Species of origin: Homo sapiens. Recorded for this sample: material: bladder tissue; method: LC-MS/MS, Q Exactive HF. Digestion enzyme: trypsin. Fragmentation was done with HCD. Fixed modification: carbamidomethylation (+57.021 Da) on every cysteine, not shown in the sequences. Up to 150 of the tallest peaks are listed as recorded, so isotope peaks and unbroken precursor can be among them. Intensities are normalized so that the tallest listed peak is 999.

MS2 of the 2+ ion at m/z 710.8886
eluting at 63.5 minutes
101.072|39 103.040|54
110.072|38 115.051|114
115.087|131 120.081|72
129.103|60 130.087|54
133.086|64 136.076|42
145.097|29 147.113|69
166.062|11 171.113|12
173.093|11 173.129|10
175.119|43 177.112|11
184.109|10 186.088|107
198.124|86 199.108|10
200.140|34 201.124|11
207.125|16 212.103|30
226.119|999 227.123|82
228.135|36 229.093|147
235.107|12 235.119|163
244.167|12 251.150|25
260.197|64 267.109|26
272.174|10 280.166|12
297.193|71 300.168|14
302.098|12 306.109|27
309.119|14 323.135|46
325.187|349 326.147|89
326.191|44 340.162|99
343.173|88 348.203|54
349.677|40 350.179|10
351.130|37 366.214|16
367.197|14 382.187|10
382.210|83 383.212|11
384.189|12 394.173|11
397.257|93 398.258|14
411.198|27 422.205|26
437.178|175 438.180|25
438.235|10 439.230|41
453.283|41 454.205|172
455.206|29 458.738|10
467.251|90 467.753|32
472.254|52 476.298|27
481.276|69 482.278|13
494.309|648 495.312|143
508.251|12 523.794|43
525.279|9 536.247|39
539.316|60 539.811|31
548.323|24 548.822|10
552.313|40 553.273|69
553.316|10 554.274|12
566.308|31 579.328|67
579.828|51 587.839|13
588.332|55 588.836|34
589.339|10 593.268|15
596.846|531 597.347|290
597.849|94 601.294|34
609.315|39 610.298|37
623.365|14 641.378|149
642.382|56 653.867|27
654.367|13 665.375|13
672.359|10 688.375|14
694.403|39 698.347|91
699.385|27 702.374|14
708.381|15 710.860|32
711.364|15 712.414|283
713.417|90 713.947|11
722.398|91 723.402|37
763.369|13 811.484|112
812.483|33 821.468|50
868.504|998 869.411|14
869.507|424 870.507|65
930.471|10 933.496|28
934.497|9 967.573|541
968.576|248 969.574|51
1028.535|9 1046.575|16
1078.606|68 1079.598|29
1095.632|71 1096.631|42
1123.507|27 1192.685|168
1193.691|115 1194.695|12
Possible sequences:
1. [+43.0058]-ANPQVGVAFPHIK - high
Modified residues: carbamylation on the N-terminus
Chemical formula: C65H101N19O17
Calculated monoisotopic mass: 1419.7623 Da
Share of listed intensity explained: 77%
Species: Homo sapiens
Precursor neutral mass: 1419.763 Da
Fragment ions:
| m/z | ion |
|---|---|
| 226.119 | int(PQ) |
| 868.504 | y8 |
| 494.309 | y4 |
| 967.573 | y9 |
| 596.846 | y11^2 |
| 869.507 | y8 isotope |
| 325.187 | int(PQV) |
| 597.347 | y11^2 isotope |
| 968.576 | y9 isotope |
| 437.178 | b4-NH3 |
| 454.205 | b4 |
| 1192.685 | y11 |
| 235.119 | int(PH) |
| 641.378 | y5 |
| 229.093 | b2 |
| 495.312 | y4 isotope |
| 1193.691 | y11 isotope |
| 115.051 | b1 |
| 811.484 | y7 |
| 340.162 | int(NPQ) |
| 597.849 | y11^2 2nd isotope |
| 397.257 | y3 |
| 326.147 | b3 |
| 198.124 | int(PQ-CO) |
| 382.210 | int(PQVG) |
| 227.123 | int(PQ) isotope |
| 120.081 | imm F |
| 1095.632 | y10 |
| 481.276 | int(PQVGV) |
| 553.273 | b5 |
| 147.113 | y1 |
| 1078.606 | y10-NH3 |
| 870.507 | y8 2nd isotope |
| 260.197 | y2 |
| 129.103 | y1-H2O |
| 642.382 | y5 isotope |
| 588.332 | y11-NH3^2 |
| 130.087 | y1-NH3 |
| 348.203 | int(PHI) |
| 969.574 | y9 2nd isotope |
| 326.191 | int(PQV) isotope |
| 1096.631 | y10 isotope |
| 439.230 | int(NPQV) |
| 552.313 | int(PQVGVA) |
| 536.247 | b5-NH3 |
| 101.072 | imm Q |
| 110.072 | imm H |
| 610.298 | b6 |
| 228.135 | int(QV) |
| 200.140 | int(QV-CO) |
| 588.836 | y11-NH3^2 isotope |
| 812.483 | y7 isotope |
| 539.811 | y10-NH3^2 |
| 212.103 | int(NP) |
| 455.206 | b4 isotope |
| 476.298 | y4-H2O |
| 653.867 | y12^2 |
| 251.150 | int(HI) |
| 438.180 | b4-NH3 isotope |
| 548.323 | y10^2 |
| 207.125 | int(PH-CO) |
| 593.268 | b6-NH3 |
| 309.119 | b3-NH3 |
| 398.258 | y3 isotope |
| 702.374 | parent-NH3^2 |
| 482.278 | int(PQVGV) isotope |
| 763.369 | b8-NH3 |
| 654.367 | y12^2 isotope |
| 554.274 | b5 isotope |
| 171.113 | int(VA) |
| 1194.695 | y11 2nd isotope |
| 383.212 | int(PQVG) isotope |
| 184.109 | int(NP-CO) |
| 548.822 | y10^2 isotope |
| 382.187 | int(FPH) |
| 589.339 | y11-NH3^2 2nd isotope |
| 553.316 | int(PQVGVA) isotope |
| 525.279 | a5 |